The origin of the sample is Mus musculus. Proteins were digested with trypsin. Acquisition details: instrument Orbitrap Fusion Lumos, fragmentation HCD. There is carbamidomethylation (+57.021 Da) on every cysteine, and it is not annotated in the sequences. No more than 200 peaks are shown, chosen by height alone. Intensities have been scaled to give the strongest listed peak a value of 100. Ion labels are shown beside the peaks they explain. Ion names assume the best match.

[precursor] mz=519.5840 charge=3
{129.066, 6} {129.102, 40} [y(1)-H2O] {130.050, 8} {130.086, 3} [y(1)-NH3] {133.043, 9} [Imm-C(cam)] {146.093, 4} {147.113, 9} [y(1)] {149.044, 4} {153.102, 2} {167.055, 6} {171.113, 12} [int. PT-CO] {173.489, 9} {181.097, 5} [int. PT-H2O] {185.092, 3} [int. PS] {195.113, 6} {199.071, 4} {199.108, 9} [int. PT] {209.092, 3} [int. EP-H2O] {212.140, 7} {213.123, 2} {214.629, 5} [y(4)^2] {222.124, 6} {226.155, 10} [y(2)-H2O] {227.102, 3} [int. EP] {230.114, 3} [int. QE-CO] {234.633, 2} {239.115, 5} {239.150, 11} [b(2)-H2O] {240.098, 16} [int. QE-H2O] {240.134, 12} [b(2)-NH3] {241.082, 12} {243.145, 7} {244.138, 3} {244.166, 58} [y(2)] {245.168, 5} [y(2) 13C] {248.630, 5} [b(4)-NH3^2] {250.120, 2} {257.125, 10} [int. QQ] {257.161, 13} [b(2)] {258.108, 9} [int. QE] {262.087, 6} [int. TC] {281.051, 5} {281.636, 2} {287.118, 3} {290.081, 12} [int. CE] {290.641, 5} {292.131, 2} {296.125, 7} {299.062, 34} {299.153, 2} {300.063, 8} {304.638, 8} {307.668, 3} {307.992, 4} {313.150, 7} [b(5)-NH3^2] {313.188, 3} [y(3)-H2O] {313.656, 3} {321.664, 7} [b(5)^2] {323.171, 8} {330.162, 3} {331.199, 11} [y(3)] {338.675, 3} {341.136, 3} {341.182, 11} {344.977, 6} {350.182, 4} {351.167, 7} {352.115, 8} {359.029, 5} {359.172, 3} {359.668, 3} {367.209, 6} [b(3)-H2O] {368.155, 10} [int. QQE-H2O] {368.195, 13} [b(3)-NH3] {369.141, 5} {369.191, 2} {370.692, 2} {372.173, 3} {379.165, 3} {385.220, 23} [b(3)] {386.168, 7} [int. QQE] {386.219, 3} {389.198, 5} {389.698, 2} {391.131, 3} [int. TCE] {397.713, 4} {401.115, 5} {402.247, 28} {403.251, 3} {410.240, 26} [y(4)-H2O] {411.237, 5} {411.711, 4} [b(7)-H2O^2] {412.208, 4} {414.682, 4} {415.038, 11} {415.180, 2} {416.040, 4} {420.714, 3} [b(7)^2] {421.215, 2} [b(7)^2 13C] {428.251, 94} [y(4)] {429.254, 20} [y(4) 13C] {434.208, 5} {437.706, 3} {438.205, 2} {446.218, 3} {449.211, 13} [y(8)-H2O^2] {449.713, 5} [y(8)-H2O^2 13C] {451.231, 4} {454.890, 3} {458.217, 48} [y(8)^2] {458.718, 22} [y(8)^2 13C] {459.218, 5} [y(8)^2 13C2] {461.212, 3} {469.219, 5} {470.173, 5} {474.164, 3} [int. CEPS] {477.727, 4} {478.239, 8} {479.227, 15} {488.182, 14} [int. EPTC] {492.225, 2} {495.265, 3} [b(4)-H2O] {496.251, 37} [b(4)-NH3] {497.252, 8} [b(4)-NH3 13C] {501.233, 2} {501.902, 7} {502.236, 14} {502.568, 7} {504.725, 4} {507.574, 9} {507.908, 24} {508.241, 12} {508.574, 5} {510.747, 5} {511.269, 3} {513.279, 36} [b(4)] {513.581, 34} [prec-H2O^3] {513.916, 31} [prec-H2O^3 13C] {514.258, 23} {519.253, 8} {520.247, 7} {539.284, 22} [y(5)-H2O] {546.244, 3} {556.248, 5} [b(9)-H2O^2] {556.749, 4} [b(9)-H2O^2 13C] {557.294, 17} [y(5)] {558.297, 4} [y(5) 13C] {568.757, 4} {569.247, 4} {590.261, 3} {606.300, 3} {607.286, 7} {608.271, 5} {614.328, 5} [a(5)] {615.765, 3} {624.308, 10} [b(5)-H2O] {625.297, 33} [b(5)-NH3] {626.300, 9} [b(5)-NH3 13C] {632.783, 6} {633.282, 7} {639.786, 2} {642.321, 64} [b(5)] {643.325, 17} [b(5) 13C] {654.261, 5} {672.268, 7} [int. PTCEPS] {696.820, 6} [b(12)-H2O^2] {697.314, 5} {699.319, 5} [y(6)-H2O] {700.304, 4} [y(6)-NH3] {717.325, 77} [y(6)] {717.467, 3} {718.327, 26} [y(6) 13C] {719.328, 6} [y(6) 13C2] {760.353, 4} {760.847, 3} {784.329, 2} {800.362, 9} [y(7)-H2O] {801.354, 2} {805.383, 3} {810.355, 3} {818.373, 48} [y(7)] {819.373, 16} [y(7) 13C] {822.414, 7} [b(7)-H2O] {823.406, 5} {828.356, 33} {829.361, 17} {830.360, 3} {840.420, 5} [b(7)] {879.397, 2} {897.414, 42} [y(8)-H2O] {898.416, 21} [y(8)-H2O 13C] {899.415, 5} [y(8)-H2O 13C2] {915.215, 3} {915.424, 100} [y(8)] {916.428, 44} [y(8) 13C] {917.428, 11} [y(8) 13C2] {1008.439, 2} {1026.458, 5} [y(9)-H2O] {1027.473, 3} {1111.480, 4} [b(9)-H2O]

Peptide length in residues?
The peptide is 13 residues long.

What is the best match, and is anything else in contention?
KQQQEPTCEPSPK
Reliability: 0.99

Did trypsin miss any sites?
1 left uncut: after K1.

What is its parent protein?
High mobility group protein HMGI-C (Hmga2, P52927), residues 34 to 46.

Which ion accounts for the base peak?
m/z 915.424 is y(8): the last 8 residues (PTCEPSPK), charge 1+.